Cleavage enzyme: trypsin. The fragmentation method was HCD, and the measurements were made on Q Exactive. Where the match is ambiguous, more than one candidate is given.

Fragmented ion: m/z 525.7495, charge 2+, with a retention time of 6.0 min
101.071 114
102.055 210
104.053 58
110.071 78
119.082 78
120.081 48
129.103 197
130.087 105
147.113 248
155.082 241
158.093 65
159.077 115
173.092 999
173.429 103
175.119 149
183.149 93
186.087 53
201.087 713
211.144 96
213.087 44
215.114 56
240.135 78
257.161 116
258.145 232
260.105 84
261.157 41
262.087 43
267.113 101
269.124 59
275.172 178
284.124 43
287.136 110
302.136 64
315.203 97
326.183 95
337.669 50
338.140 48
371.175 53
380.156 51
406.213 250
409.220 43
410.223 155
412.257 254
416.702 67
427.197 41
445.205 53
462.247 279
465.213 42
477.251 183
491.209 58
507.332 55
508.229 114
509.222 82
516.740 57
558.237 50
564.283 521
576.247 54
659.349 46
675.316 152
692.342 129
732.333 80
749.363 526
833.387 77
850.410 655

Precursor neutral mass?
Take the m/z, subtract 1.00728, multiply what remains by 2, and you get 1049.484 Da.

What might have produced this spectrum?
AETGQSAMQK (prob. 99%)

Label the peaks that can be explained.
imm. Q 101.071; imm. E 102.055; imm. M 104.053; y1-18 129.103; y1-17 130.087; y1 147.113; int. GQ-28 158.093; int. TG 159.077; a2 173.092; int. GQ 186.087; b2 201.087; y2-18 257.161; y2-17 258.145; int. MQ 260.105; int. TGQ-18 269.124; y2 275.172; b3-18 284.124; int. TGQ 287.136; b3 302.136; y6-18(2+) 337.669; y3 406.213; y8-18(2+) 416.702; y4 477.251; parent-18(2+) 516.740; y5 564.283; y6-17 675.316; y6 692.342; y7-17 732.333; y7 749.363; y8-17 833.387; y8 850.410

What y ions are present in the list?
y1, y2, y3, y4, y5, y6, y7 and y8.

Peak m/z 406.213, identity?
m/z 406.213 is y3: the last 3 residues (MQK), charge 1+.